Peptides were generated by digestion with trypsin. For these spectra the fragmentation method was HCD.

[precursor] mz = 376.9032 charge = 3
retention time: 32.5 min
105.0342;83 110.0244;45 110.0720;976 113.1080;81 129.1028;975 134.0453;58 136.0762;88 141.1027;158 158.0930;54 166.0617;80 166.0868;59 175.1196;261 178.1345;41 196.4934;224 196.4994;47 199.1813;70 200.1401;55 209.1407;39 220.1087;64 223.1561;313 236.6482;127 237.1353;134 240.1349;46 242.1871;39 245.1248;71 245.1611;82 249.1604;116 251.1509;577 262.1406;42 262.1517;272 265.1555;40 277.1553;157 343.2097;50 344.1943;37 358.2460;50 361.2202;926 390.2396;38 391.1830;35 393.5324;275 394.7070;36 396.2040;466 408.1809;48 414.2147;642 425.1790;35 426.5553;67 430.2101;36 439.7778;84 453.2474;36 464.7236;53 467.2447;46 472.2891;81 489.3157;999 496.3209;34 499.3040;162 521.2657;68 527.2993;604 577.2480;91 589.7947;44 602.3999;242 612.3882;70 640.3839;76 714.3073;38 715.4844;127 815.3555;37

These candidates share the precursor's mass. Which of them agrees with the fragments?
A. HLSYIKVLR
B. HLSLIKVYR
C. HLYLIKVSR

Answer: C
Totals of matched b and y ions: 4 for A, 4 for B and 14 for C.

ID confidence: 0.99
Peak labels: 175.1196 = y1, 262.1517 = y2, 361.2202 = y3, 489.3157 = y4, 245.1611 = y4^2+, 602.3999 = y5, 715.4844 = y6, 358.2460 = y6^2+, 439.7778 = y7^2+, 496.3209 = y8^2+, 251.1509 = b2, 414.2147 = b3, 527.2993 = b4, 640.3839 = b5, 158.0930 = y1-NH3, 245.1248 = y2-NH3, 343.2097 = y3-H2O, 344.1943 = y3-NH3, 472.2891 = y4-NH3, 236.6482 = y4-NH3^2+, 396.2040 = b3-H2O, 223.1561 = a2, 499.3040 = a4, 612.3882 = a5, 242.1871 = int IK, 249.1604 = int LY-CO, 277.1553 = int LY, 390.2396 = int LYL, 110.0720 = imm(H), 136.0762 = imm(Y)